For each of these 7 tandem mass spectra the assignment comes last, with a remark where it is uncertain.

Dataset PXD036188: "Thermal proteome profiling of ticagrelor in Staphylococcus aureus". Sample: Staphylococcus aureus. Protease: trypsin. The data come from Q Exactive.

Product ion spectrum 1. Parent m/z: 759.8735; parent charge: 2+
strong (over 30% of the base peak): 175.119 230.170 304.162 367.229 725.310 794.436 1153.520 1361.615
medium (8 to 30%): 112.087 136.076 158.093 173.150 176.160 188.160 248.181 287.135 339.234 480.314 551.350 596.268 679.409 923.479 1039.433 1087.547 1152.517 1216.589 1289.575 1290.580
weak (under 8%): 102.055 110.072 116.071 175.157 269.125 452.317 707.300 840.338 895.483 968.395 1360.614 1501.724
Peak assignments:
  175.119 y_1
  304.162 y_2
  596.268 y_4
  725.310 y_5
  840.338 y_6
  968.395 y_7
  1039.433 y_8
  1152.517 y_9
  367.229 b_1
  480.314 b_2
  551.350 b_3
  679.409 b_4
  794.436 b_5
  923.479 b_6
  158.093 y_1-NH3
  287.135 y_2-NH3
  707.300 y_5-H2O
  339.234 a_1
  452.317 a_2
  895.483 a_6
  102.055 immonium E
  110.072 immonium H
  112.087 immonium R-NH3
  136.076 immonium Y
  230.170 tag ion
Assignment: [TMT6plex]-HLAQDEYEER
ID confidence: 99%
Modified residues: a TMT 6/10/11-plex tag on the N-terminus | Calculated monoisotopic mass: 1517.7313 Da | Cleavages seen: 8 of 9 | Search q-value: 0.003 | From protein: Adenylosuccinate synthetase (purA, P65884) | Cleavage: one end was not made by the enzyme

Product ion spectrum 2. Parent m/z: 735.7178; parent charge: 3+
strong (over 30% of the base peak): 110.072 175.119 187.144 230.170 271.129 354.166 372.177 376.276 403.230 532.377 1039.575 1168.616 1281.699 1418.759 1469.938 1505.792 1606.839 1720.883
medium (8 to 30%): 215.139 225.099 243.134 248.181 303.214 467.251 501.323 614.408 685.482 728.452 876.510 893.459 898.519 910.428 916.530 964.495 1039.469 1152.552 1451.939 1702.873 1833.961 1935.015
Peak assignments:
  175.119 y_1
  403.230 y_2
  910.428 y_6
  1039.469 y_7
  1152.552 y_8
  501.323 b_3
  614.408 b_4
  728.452 b_5
  916.530 b_7
  898.519 b_7-H2O
  110.072 immonium H
  230.170 tag ion
Assignment: [TMT6plex]-GITINTSHIEYQTDK[Succinyl]R
ID confidence: 60%

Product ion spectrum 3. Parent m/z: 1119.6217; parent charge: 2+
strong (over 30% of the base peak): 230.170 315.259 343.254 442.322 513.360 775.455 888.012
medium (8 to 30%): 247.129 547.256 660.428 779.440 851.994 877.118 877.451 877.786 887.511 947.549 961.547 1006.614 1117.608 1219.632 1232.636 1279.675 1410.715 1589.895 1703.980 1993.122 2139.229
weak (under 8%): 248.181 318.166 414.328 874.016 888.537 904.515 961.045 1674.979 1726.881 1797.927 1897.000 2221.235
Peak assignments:
  1006.614 y_6
  343.254 b_1
  442.322 b_2
  513.360 b_3
  660.428 b_4
  775.455 b_5
  888.537 b_6
  1117.608 b_8
  1232.636 b_9
  1219.632 y_8-NH3
  315.259 a_1
  414.328 a_2
  230.170 tag ion
Assignment: [TMT6plex]-IVAFDINDDK[Succinyl]LAFAK[TMT6plex]
ID confidence: 85%
Modified residues: a TMT 6/10/11-plex tag on the N-terminus, succinylation on K10 and a TMT 6/10/11-plex tag on K15 | Calculated monoisotopic mass: 2237.2349 Da | Cleavages seen: 8 of 14 | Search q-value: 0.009 | From protein: Alcohol dehydrogenase (adh, Q99W07)

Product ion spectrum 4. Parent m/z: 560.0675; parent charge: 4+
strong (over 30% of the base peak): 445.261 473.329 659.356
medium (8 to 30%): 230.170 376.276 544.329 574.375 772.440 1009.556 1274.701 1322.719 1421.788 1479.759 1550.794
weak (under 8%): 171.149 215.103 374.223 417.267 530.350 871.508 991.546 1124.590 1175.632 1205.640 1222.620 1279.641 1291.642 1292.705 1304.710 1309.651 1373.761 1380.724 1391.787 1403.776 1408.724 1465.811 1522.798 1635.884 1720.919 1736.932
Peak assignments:
  376.276 y_1
  473.329 y_2
  574.375 y_3
  1465.811 y_12
  374.223 b_2
  445.261 b_3
  544.329 b_4
  659.356 b_5
  772.440 b_6
  871.508 b_7
  1222.620 b_10
  1309.651 b_11
  1408.724 b_12
  1479.759 b_13
  1550.794 b_14
  1291.642 b_11-H2O
  417.267 a_3
  1380.724 a_12
  1522.798 a_14
  215.103 int(VD)
  230.170 tag ion
Assignment: [TMT6plex]-SGAVDIVVVDSVAALTPK[TMT6plex] and a calcium ion in place of two protons (+37.947 Da), position not fixed by the fragments
ID confidence: 90%

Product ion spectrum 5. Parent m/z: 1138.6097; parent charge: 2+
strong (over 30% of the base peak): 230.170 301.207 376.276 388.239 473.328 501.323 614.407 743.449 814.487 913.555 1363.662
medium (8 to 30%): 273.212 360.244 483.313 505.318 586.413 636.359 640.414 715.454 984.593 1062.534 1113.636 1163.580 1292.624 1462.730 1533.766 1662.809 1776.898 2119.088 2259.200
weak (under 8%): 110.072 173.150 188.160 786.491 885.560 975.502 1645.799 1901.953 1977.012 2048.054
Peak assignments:
  376.276 y_1
  505.318 y_2
  636.359 y_3
  975.502 y_6
  1062.534 y_7
  1163.580 y_8
  1292.624 y_9
  1363.662 y_10
  1462.730 y_11
  1533.766 y_12
  1662.809 y_13
  301.207 b_1
  388.239 b_2
  501.323 b_3
  614.407 b_4
  743.449 b_5
  814.487 b_6
  913.555 b_7
  984.593 b_8
  1113.636 b_9
  483.313 b_3-H2O
  273.212 a_1
  360.244 a_2
  473.328 a_3
  586.413 a_4
  715.454 a_5
  786.491 a_6
  885.560 a_7
  230.170 tag ion
Assignment: [TMT6plex]-ASLIEAVAETSD[Dehydrated]ELMEK[TMT6plex]
ID confidence: 65%
Next best: [TMT6plex]-ASLIEAVAETSDE[Dehydrated]LMEK[TMT6plex] 25%

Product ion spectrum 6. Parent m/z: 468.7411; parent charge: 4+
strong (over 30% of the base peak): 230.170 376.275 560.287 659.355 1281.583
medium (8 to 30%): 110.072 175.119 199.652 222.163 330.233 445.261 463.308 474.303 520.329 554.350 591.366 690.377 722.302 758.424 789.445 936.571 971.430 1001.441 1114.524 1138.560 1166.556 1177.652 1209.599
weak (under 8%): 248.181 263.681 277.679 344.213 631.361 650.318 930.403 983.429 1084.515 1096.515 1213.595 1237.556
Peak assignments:
  376.275 y_1
  463.308 y_2
  520.329 y_3
  591.366 y_4
  930.403 y_7
  1001.441 y_8
  1114.524 y_9
  1213.595 y_10
  344.213 b_1
  445.261 b_2
  560.287 b_3
  659.355 b_4
  758.424 b_5
  1166.556 b_9
  1281.583 b_10
  983.429 y_8-H2O
  1096.515 y_9-H2O
  631.361 a_4
  1138.560 a_9
  230.170 tag ion
Assignment: [TMT6plex]-NTDVVIAGEDAGSK[TMT6plex], carrying a calcium ion in place of two protons (+37.947 Da) at an undetermined site
ID confidence: 90%

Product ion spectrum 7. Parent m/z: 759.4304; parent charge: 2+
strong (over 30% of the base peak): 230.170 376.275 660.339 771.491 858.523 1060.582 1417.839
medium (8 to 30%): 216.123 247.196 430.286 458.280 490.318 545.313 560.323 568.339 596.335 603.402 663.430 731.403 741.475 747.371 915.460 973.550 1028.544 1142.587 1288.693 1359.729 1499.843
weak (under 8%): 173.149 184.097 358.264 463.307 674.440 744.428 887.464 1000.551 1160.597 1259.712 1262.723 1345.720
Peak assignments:
  376.275 y_1
  490.318 y_2
  603.402 y_3
  674.440 y_4
  771.491 y_5
  858.523 y_6
  973.550 y_7
  1060.582 y_8
  458.280 b_1
  545.313 b_2
  660.339 b_3
  747.371 b_4
  915.460 b_6
  1028.544 b_7
  1142.587 b_8
  358.264 y_1-H2O
  430.286 a_1
  887.464 a_6
  1000.551 a_7
  230.170 tag ion
Assignment: [TMT6plex]-K[Succinyl]SDSPALNK[TMT6plex]
ID confidence: 90%
Modified residues: a TMT 6/10/11-plex tag on the N-terminus, succinylation on K1 and a TMT 6/10/11-plex tag on K9 | Calculated monoisotopic mass: 1516.8503 Da | Cleavages seen: 8 of 8 | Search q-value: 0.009 | From protein: Small ribosomal subunit protein uS12 (rpsL, P0A0G7)